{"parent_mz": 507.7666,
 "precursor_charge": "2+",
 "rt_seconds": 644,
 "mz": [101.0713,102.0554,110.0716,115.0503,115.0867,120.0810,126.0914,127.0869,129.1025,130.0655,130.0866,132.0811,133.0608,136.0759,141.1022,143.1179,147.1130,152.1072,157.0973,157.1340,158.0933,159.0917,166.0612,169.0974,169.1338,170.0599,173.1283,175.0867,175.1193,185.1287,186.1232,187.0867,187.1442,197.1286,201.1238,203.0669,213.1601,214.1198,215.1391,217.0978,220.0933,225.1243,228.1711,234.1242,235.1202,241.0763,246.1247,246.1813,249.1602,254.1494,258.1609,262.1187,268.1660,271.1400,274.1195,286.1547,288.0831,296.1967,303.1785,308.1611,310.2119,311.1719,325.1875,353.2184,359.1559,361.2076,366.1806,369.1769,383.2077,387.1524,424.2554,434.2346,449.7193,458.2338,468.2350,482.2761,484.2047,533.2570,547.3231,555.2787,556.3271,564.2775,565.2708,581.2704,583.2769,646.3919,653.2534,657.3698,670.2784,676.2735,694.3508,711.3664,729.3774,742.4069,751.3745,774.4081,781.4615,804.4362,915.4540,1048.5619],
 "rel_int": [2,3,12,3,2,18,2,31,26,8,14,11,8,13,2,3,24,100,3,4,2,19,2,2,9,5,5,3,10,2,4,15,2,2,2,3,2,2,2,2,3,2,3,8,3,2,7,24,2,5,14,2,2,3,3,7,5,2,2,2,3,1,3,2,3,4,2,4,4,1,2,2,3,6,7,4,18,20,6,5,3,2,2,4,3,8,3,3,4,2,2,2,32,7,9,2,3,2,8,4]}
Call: VWK[+68.0262]GDDVK - 0.99
Modifications: crotonylation on K3
Formula: C47H71N11O14
Calculated mass: 1013.5182 Da
Explained intensity: 35%
Bonds covered: 6 of 7
Taxon: Escherichia coli
Precursor neutral mass: 1013.519 Da
Order taken from the database: G4-D5
Labelled peaks:
y1 +K 147.1130
y2 +V 246.1813
y3 +D 361.2076
y5 +GD 533.2570
y6 +K[+68.0262] 729.3774
y7 +W 915.4540
y7²⁺ 458.2338
b2 +VW 286.1547
b3 +K[+68.0262] 482.2761
y1-H2O 129.1025
y1-NH3 130.0866
y2-H2O 228.1711
y6-H2O 711.3664
y7-NH3²⁺ 449.7193
a2 258.1609
internal GDD 288.0831
internal K[+68.0262]GD 369.1769
internal GDDV 387.1524
internal K[+68.0262]GDD 484.2047
imm. W 159.0917

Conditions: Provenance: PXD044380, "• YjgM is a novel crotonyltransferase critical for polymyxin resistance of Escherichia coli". Sample organism: Escherichia coli. Recorded for this sample: material: whole-cell protein; genotype: wild type; extract: crotonyl-lysine peptide enrichment. Peptides were produced with trypsin as the protease. Spectra were acquired by HCD fragmentation; the instrument was Q Exactive.